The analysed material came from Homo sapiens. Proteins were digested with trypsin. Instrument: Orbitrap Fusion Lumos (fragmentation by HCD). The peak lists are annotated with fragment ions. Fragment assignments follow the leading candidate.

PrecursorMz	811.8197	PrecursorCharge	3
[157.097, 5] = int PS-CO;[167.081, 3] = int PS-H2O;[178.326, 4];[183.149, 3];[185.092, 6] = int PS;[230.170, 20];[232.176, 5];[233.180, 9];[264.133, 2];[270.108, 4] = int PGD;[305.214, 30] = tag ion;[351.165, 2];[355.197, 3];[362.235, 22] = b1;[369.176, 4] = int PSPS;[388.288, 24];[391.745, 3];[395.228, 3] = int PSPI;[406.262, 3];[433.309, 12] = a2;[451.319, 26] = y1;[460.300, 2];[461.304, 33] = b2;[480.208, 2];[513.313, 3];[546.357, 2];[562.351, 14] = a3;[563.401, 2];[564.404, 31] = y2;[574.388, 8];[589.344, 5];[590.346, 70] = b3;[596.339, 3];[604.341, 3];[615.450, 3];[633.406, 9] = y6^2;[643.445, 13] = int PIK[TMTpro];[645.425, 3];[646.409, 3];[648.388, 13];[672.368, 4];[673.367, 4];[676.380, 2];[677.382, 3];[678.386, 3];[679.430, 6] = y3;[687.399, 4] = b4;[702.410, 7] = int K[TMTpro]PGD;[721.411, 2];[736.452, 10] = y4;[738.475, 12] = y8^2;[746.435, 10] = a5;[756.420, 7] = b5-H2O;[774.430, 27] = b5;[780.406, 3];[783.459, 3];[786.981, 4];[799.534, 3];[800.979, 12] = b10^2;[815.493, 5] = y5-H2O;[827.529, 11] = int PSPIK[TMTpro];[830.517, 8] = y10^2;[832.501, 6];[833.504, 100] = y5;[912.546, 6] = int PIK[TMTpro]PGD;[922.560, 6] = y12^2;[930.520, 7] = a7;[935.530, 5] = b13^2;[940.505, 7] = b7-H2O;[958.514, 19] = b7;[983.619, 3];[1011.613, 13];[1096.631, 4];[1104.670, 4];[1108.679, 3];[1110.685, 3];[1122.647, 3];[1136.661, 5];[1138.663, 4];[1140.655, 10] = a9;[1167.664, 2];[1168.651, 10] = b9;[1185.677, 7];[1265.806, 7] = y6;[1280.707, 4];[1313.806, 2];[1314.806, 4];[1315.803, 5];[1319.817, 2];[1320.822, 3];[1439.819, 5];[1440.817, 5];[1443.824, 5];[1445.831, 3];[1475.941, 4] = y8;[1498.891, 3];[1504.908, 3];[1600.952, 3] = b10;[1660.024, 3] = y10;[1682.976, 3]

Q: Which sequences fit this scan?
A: {"[TMTpro]-GVEPSPSPIK[TMTpro]PGDIK[TMTpro]": 0.99}

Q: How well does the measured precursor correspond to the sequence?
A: Using the theoretical m/z of 811.8226, one obtains an error of -3.6 ppm.

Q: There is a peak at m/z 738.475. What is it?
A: Peak m/z 738.475 -> y8^2: the last 8 residues (PIKPGDIK), charge 2+.

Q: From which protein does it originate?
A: Ubiquitin recognition factor in ER-associated degradation protein 1 (UFD1, Q92890), residues 241 to 255.

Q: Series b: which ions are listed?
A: b1, b2, b3, b4, b5, b7, b9, b10 and b13.